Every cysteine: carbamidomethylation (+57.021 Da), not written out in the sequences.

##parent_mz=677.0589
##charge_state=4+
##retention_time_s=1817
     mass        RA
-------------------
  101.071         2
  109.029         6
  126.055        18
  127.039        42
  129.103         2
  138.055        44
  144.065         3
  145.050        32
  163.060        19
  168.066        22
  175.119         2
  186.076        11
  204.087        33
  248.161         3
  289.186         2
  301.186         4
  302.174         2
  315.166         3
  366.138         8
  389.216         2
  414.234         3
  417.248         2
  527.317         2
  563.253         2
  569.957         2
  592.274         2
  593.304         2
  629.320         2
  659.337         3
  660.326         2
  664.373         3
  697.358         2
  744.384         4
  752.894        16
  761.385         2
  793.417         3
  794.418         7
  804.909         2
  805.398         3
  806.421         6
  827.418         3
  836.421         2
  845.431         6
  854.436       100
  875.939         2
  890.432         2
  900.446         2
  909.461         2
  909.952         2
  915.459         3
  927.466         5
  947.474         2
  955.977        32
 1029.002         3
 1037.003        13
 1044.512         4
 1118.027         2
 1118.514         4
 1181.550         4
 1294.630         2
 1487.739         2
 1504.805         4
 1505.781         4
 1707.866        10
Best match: VSQVLHEGGHN[Glycan:HexNAc2Hex4Fuc1]VTK
Confidence in the match: good, 90%
Modifications: an N-glycan of composition HexNAc2Hex4Fuc1 on N11
Chemical formula: C110H181N23O55
Monoisotopic mass: 2704.2073 Da
Precursor mass error: -0.3 ppm
Explained intensity: 61%
Backbone bonds with an ion: 7 of 13
Neutral mass: 2704.206 Da
Fragment annotation: 854.436 = Y1++ | 138.055 = HexNAc fragment oxonium | 204.087 = HexNAc oxonium | 955.977 = Y2++ | 168.066 = HexNAc-2H2O oxonium | 752.894 = Y0++ | 1037.003 = Y3++ | 186.076 = HexNAc-H2O oxonium | 1707.866 = Y1 | 366.138 = HexHexNAc oxonium | 927.466 = Y1+Fuc++ | 1044.512 = b10 | 315.166 = b3 | 793.417 = b7 | 664.373 = b6 | 414.234 = b4 | 1029.002 = Y2+Fuc++ | 248.161 = y2 | 144.065 = HexNAc fragment oxonium | 569.957 = Y1+++ | 527.317 = b5 | 101.071 = imm. Q | 890.432 = b9-NH3 | 129.103 = y1-H2O | 629.320 = b12++ | 1118.027 = Y4++

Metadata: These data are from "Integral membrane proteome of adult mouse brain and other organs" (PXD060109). Biological source: Mus musculus. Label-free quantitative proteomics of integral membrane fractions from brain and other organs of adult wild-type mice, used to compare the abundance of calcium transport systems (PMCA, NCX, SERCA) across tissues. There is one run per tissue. Sample conditions: genotype: wild type; material: kidney; extract: integral membrane fraction (carbonate-extracted); time: adult. enzyme=trypsin.